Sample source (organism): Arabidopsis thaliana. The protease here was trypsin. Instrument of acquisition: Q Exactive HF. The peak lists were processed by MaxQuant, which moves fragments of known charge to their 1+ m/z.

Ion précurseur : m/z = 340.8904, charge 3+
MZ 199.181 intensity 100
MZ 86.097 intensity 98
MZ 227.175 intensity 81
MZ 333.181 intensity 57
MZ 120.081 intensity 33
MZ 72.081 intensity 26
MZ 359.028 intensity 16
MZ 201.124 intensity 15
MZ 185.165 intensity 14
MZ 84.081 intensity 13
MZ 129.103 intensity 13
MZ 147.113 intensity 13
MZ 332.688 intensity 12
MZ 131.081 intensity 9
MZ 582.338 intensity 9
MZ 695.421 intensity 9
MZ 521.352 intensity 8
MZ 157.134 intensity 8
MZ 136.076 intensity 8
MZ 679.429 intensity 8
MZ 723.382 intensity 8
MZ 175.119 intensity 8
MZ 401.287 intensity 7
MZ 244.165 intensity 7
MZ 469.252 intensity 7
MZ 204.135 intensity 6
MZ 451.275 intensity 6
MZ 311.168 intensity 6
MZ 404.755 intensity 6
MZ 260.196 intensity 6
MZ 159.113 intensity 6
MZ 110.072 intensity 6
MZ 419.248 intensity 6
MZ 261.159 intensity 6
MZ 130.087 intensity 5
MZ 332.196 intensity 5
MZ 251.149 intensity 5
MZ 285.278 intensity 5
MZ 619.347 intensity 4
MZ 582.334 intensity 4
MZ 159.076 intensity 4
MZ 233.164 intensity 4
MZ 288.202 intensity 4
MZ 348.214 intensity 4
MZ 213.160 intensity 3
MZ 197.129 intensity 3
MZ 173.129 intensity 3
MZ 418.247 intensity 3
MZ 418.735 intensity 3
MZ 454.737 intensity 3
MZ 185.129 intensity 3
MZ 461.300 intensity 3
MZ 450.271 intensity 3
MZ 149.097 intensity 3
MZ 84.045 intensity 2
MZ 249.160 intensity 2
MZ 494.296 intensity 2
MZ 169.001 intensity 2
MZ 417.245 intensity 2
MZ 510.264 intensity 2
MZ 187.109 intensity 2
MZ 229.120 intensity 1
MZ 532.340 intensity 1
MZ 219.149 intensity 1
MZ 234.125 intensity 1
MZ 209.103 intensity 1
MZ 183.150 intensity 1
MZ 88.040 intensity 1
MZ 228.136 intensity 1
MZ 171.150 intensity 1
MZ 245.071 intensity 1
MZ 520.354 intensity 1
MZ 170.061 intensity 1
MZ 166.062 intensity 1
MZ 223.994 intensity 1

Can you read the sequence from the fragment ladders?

Converting the precursor at m/z 340.8904 (3+) to neutral mass gives 1019.649 Da.

y series read C-terminus first; origin at water plus a proton (19.018):
y1 147.113: +128.095 = K
y2 261.159: +114.046 = N
y3 332.196: +71.037 = A
y4 469.252: +137.056 = H
y5 582.334: +113.082 = L/I
y6 695.421: +113.087 = L/I
Spacing between the final y ion and MH+: 325.24 = an unresolved gap

From these steps alone: <gap 325.24>LLHANK. Each L may be isoleucine.

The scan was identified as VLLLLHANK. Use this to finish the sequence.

Gap 325.24 -> VLL (325.237)
Peptide mass: 1019.649 Da (calculated).

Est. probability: 99%
Ion assignments: 86.097 -> imm. L/I; 72.081 -> imm. V; 185.165 -> a2; 84.081 -> imm. K-NH3; 129.103 -> y1-H2O; 147.113 -> y1; 131.081 -> y2++; 695.421 -> y6; 469.252 -> y4; 404.755 -> y7++; 110.072 -> imm. H; 261.159 -> y2; 130.087 -> y1-NH3; 332.196 -> y3; 582.334 -> y5; 348.214 -> y6++; 213.160 -> b2; 461.300 -> y8++